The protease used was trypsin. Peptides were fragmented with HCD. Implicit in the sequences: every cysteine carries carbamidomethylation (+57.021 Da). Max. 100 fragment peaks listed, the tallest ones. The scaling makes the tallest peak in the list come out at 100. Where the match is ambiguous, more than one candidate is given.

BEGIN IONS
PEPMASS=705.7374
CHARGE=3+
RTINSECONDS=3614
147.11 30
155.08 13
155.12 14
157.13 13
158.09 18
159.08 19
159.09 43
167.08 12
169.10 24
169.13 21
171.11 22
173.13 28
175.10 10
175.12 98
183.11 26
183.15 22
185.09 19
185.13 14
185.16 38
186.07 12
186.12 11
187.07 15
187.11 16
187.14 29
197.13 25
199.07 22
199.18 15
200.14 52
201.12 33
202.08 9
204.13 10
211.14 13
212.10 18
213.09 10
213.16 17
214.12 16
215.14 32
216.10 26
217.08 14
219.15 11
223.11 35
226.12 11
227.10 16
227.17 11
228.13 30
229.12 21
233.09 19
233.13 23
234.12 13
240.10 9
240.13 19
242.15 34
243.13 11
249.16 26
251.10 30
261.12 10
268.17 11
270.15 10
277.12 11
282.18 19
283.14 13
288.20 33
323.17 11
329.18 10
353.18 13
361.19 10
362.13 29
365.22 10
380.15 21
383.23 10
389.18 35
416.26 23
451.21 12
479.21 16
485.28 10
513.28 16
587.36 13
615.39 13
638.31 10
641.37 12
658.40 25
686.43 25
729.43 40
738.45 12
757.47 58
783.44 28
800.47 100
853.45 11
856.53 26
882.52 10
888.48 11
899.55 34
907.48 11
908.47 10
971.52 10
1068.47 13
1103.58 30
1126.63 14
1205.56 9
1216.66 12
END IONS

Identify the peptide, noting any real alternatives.
#1 YSEVKPALTNLVAAAK(+43.01)QIR (confidence 0.90)

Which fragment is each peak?
y1-NH3 158.09; y1 175.12; AAA internal 214.12; a2 223.11; b2-H2O 233.09; VAA internal 242.15; b2 251.10; PAL internal 282.18; y2 288.20; LTN internal 329.18; b3-H2O 362.13; y6 2+ 365.22; b3 380.15; PALT internal 383.23; y3 416.26; b4 479.21; y4 587.36; y5-NH3 641.37; y5 658.40; y6 729.43; y7-NH3 783.44; y7 800.47; y8-NH3 882.52; b8 888.48; y8 899.55; b9-H2O 971.52; b10 1103.58; b11 1216.66